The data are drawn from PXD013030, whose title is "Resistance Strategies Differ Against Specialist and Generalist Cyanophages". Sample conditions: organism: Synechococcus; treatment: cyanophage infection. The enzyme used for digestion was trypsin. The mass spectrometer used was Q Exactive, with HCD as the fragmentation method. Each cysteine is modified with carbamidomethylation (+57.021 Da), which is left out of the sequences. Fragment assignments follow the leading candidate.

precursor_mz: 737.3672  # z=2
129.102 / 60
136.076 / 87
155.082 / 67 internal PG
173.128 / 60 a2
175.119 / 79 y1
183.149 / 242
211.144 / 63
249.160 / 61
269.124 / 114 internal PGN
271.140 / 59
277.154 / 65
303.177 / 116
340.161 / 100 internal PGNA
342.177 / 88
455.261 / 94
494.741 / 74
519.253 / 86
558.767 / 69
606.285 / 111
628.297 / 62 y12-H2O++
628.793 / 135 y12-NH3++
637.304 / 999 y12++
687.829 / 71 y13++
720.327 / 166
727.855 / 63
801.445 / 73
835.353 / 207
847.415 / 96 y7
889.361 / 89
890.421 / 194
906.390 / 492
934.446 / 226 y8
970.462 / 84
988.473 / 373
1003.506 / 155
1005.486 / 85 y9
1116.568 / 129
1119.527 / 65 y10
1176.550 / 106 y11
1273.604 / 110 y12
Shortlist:
1. VTPGNASS[Formyl]DTIVER, probability 55%
2. VTPGNASSDT[Formyl]IVER, probability 30%
Too few site-determining ions to place the modification firmly.
Neutral mass: 1472.720 Da